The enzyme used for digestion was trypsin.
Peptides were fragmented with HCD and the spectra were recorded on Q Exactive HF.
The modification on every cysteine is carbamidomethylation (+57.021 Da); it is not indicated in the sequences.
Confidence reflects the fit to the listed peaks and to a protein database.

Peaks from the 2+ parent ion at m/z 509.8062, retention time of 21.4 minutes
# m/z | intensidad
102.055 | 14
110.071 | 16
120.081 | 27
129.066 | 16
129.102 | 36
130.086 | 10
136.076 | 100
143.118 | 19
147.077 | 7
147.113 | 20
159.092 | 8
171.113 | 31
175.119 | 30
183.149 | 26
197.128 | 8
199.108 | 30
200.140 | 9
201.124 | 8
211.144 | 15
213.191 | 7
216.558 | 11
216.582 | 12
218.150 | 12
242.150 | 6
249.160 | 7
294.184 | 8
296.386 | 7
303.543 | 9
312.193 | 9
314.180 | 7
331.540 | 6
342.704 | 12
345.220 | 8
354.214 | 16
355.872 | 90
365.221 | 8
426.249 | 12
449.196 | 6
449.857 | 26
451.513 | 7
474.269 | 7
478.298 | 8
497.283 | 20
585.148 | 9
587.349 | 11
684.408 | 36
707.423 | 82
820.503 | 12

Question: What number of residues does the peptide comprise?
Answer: Residue count: 10.

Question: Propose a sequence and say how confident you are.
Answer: TPLPLAGPPR
P(correct): 99%

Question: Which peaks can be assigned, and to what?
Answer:
171.113: a2
175.119: y1
199.108: b2
242.150: int. LAG
294.184: b3-H2O
312.193: b3
354.214: y7++
426.249: y4
497.283: y5
707.423: y7
820.503: y8

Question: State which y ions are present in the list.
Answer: y1, y4, y5, y7 and y8.

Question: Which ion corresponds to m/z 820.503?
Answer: The peak at m/z 820.503 is the ion y8, which here means the last 8 residues (LPLAGPPR), charge 1+.